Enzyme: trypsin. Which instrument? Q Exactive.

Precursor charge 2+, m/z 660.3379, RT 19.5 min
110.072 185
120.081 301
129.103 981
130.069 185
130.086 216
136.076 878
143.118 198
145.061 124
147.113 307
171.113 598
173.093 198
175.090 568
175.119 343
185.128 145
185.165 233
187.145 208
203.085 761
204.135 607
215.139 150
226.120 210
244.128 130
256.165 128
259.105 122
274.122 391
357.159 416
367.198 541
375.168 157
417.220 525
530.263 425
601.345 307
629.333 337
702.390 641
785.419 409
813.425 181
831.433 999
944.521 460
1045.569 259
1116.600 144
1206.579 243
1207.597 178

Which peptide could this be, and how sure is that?
1) IGSGGYGVVYYGK | 99%

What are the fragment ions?
147.11: y1
204.14: y2
367.20: y3
530.26: y4
629.33: y5
785.42: y7
1206.58: y12
171.11: b2
129.10: y1-H2O
130.09: y1-NH3
143.12: a2
256.17: int(GVV)
259.11: int(GSGG)
136.08: immonium Y

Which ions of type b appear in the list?
b2.